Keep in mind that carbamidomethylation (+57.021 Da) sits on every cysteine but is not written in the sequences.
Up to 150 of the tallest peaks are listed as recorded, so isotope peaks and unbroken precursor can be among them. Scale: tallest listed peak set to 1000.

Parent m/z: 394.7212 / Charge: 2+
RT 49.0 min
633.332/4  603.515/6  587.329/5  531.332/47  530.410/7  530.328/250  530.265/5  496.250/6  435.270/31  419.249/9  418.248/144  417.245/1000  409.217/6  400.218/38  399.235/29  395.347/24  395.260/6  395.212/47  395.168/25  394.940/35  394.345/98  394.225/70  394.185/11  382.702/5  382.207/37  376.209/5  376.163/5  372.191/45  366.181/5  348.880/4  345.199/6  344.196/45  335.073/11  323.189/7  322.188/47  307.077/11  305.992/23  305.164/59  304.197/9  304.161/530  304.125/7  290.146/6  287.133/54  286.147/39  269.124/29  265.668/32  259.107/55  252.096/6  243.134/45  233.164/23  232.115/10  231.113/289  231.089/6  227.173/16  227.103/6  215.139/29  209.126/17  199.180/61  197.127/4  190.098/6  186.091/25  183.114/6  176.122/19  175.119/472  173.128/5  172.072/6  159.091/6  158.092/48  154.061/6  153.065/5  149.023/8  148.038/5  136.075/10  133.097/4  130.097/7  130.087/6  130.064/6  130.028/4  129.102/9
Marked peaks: y1 +R = 175.119 | y2 +E = 304.161 | y3 +I = 417.245 | y4 +L = 530.328 | y4++ = 265.668 | b2 +GN = 172.072 | b4 +SL = 372.191 | y1-NH3 = 158.092 | y2-H2O = 286.147 | y2-NH3 = 287.133 | y3-H2O = 399.235 | y3-NH3 = 400.218 | b2-H2O = 154.061 | internal-LI-CO = 199.180 | internal-IE-CO = 215.139 | internal-LI = 227.173 | internal-IE = 243.134 | y1 isotope = 176.122 | y2 isotope = 305.164 | y3 isotope = 418.248 | y3 2nd isotope = 419.249 | y4 isotope = 531.332
Putative peptide: GNSLIER
Estimated confidence: strong, 90%
Alternatives: none close
Formula: C32H57N11O12
Calculated mass: 787.4188 Da
Mass error: +11.4 ppm
Matched intensity: 72%
Cleavages seen: 5 of 6
Protein: Spectrin alpha chain, non-erythrocytic 1 (SPTAN1, Q13813)
Neutral mass: 787.428 Da
Termini: one end was not made by the enzyme

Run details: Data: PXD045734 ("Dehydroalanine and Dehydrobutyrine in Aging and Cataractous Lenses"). Organism(s): Homo sapiens. Sample details: material: lens fiber cells; extract: urea-insoluble fraction; lens region: outer nucleus. Proteins were cut into peptides with trypsin. Data were collected with HCD fragmentation on Q Exactive.